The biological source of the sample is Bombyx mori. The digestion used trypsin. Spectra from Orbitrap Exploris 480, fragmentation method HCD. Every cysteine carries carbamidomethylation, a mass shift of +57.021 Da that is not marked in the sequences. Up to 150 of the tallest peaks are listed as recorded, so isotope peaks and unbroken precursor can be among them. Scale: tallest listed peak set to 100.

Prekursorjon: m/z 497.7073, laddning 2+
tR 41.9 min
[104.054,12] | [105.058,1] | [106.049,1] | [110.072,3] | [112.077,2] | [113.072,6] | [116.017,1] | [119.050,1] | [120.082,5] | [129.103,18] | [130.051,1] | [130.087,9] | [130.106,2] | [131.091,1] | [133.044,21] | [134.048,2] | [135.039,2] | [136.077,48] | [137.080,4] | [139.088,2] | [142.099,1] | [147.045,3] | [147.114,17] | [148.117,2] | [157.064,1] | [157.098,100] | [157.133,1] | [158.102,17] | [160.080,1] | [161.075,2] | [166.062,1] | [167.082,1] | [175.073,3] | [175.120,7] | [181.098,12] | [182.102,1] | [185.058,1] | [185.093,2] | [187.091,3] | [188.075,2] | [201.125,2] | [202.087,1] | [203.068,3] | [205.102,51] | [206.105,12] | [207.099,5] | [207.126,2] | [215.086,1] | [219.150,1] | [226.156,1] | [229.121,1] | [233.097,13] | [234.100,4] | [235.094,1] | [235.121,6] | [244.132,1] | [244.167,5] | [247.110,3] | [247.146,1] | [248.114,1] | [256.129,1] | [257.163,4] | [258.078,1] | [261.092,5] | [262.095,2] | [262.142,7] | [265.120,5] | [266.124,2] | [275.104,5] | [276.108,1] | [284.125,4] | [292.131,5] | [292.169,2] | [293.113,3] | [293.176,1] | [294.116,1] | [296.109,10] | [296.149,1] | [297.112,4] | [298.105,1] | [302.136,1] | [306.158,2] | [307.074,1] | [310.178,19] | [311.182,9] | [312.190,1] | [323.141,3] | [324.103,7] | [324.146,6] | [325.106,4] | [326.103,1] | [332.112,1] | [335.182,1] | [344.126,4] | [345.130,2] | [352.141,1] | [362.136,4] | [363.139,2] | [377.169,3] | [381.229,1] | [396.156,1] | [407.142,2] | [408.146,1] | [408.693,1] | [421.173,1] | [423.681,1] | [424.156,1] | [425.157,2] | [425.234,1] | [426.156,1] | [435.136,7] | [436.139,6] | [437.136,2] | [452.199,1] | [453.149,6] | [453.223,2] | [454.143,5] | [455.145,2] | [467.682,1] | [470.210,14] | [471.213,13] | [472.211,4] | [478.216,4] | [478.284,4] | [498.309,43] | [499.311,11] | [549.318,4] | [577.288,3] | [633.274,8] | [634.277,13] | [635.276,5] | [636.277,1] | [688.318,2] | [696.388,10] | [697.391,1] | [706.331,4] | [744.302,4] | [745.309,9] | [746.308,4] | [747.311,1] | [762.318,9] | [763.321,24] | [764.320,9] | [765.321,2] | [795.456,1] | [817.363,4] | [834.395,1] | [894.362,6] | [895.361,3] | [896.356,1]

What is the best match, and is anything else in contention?
- TMEYCYK	99%

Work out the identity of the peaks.
Imm-M (104.054) | Imm-M isotope (105.058) | y1-H2O (129.103) | y1-NH3 (130.087) | y1-H2O isotope (130.106) | y1-NH3 isotope (131.091) | Imm-C(cam) (133.044) | Imm-C(cam) isotope (134.048) | Imm-Y (136.077) | Imm-Y isotope (137.080) | y1 (147.114) | y1 isotope (148.117) | a2 (205.102) | a2 isotope (206.105) | b2-H2O (215.086) | b2 (233.097) | b2 isotope (234.100) | y2-H2O (292.169) | y2 (310.178) | y2 isotope (311.182) | b3-H2O (344.126) | MEY internal (424.156) | EYC-H2O internal (435.136) | y3-H2O (452.199) | EYC internal (453.149) | y3 (470.210) | y4 (633.274) | y5-H2O (744.302) | y5 (762.318)

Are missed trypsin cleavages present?
Zero.